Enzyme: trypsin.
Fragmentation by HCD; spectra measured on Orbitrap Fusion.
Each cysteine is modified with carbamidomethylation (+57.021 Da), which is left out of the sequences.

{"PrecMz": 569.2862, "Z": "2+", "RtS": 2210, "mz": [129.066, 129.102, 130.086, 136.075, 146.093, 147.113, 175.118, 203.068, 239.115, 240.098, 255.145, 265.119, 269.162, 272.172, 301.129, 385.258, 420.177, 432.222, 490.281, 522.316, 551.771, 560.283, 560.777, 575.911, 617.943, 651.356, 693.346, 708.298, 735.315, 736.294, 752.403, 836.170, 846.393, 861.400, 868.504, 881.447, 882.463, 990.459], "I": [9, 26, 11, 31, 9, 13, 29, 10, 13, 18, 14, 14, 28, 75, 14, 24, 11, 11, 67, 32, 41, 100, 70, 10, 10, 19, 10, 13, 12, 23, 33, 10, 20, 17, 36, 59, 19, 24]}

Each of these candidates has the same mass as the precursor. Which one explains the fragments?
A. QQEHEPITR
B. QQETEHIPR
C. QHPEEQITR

B
Count of matched b and y ions: 3 for A, 7 for B and 1 for C.

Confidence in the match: high
Matched peaks: y1 at 175.118, b2-H2O at 239.115, b2-NH3 at 240.098, y2-NH3 at 255.145, y2 at 272.172, y3 at 385.258, y7-H2O++ at 432.222, y4 at 522.316, parent-H2O++ at 560.283, parent-NH3++ at 560.777, y5 at 651.356, b6-H2O at 735.315, b6-NH3 at 736.294, y6 at 752.403, y7 at 881.447